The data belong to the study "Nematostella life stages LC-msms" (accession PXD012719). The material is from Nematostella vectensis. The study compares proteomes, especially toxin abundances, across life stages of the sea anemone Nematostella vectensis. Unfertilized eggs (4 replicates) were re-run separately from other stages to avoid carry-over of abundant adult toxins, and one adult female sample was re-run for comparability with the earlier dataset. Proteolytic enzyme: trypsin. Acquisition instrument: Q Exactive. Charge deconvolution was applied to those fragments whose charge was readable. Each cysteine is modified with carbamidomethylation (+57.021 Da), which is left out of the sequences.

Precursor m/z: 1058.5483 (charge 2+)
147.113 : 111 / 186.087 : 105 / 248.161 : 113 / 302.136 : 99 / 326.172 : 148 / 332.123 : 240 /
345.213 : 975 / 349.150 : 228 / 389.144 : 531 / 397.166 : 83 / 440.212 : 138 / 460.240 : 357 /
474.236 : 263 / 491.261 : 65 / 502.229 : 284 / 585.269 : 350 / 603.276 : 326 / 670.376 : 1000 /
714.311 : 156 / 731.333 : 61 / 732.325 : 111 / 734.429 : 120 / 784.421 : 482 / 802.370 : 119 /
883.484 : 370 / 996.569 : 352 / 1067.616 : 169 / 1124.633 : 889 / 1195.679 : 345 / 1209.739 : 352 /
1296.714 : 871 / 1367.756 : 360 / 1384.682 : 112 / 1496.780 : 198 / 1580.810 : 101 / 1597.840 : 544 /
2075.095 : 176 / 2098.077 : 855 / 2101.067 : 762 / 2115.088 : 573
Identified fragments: y1 +K = 147.113; y2 +T = 248.161; y3 +P = 345.213; y4 +D = 460.240; y6 +PI = 670.376; y7 +N = 784.421; y8 +V = 883.484; y9 +I = 996.569; y10 +A = 1067.616; y11 +G = 1124.633; y12 +A = 1195.679; y13 +T = 1296.714; y14 +A = 1367.756; y15 +E = 1496.780; y16 +T = 1597.840; b2 +QG = 186.087; b3 +Y = 349.150; y16-NH3 = 1580.810; b3-NH3 = 332.123; b4-NH3 = 389.144; b5-NH3 = 502.229; b6-NH3 = 603.276; b7-H2O = 731.333; b7-NH3 = 732.325; b8-H2O = 802.370; internal TEA = 302.136; internal PID = 326.172; internal NPID = 440.212
Peptide candidates:
1. QGYGLTEATAGAIVNPIDPTK (firm)
Modifications: none
Elemental formula: C93H150N24O32
Calculated mass: 2115.0848 Da
Precursor error: -1.3 ppm
Explained intensity: 71%
Bond coverage: 17 of 20
Neutral mass: 2115.082 Da